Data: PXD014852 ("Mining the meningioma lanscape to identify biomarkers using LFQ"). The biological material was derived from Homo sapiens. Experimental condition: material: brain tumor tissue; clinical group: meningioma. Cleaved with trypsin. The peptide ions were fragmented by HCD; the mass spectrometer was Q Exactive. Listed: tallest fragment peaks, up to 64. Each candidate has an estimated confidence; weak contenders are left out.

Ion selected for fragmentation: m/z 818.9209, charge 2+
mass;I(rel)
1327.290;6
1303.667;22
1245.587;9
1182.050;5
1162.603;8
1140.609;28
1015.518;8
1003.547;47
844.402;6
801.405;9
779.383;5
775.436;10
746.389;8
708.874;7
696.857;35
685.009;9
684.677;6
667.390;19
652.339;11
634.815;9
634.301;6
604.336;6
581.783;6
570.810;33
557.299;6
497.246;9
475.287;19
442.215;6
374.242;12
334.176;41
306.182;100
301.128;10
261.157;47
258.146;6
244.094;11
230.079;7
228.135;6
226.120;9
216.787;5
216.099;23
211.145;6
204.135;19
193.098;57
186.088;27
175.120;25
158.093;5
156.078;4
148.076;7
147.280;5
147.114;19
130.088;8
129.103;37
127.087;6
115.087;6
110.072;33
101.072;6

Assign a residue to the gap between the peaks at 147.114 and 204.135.
Taking the difference yields 57.021, in agreement with glycine (G), residue mass 57.021.

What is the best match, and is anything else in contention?
[+57.0215]-YLYHGQTLETLGGK
How sure: 85%

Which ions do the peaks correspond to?
y1 (147.114), y2 (204.135), y3 (261.157), y4 (374.242), y5 (475.287), y6 (604.336), y10 (1003.547), y11 (1140.609), y11++ (570.810), y12 (1303.667), y12++ (652.339), y13++ (708.874), b2 (334.176), b3 (497.246), b4 (634.301), b9++ (581.783), y1-H2O (129.103), y1-NH3 (130.088), b8-H2O (1015.518), b10-H2O (1245.587), a1 (193.098), a2 (306.182), int. GQ-CO (158.093), int. GQ (186.088), int. LGG (228.135), int. YH (301.128), imm(Q) (101.072), imm(H) (110.072)

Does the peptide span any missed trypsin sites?
Zero.

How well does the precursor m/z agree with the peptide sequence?
By calculation the m/z is 818.9201, which means an error of +1.0 ppm.

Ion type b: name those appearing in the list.
b2, b3, b4 and b9.

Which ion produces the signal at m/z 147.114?
For m/z 147.114, the assignment is y1: the last residue (K), charge 1+.